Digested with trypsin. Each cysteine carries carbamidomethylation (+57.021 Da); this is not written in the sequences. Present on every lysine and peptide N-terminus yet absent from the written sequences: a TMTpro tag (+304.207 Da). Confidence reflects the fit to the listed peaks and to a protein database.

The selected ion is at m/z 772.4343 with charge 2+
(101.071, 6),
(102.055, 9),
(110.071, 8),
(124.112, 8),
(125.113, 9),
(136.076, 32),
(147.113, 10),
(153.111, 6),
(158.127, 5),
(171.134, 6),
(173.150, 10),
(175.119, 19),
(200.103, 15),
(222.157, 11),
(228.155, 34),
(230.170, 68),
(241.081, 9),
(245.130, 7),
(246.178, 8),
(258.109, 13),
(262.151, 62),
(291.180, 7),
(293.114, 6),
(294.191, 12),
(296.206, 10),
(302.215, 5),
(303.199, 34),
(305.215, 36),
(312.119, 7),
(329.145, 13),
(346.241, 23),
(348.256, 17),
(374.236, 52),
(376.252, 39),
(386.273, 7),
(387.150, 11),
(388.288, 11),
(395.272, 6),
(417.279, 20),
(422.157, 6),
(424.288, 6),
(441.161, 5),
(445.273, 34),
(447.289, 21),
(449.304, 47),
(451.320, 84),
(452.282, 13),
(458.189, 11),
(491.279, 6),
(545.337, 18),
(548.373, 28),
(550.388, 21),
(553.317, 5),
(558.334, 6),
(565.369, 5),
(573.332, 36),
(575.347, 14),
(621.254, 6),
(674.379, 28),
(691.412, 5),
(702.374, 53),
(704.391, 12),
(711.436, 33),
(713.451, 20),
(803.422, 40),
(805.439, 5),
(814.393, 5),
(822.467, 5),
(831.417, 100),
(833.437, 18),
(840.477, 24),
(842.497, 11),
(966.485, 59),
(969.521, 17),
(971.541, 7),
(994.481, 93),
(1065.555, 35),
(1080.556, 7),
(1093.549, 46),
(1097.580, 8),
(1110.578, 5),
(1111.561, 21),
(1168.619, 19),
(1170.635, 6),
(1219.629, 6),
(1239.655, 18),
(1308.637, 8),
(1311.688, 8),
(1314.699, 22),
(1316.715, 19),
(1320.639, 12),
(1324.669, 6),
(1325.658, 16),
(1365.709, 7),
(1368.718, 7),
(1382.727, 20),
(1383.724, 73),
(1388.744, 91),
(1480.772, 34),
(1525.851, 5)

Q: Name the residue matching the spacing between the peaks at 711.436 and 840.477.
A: The residue mass of glutamate (E) is 129.043, which matches the gap of 129.041.

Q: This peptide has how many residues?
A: Number of residues: 8.

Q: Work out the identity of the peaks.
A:
- 101.071: imm Q
- 102.055: imm E
- 305.215: intact tag
- 348.256: a1
- 376.252: b1
- 447.289: b2
- 451.320: y1
- 575.347: b3
- 704.391: b4
- 711.436: y3
- 805.439: a5
- 822.467: y4-H2O
- 833.437: b5
- 840.477: y4
- 969.521: y5
- 1065.555: a7
- 1080.556: y6-NH3
- 1093.549: b7
- 1097.580: y6
- 1168.619: y7

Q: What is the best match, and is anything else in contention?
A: AAQEEM[+15.9949]LK
Probability correct: 0.99
Other candidates: nothing close

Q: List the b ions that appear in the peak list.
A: b1, b2, b3, b4, b5 and b7.

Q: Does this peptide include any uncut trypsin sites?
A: It has none.

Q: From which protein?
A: Talin-2 (TLN2, Q9Y4G6), residues 2503 to 2510.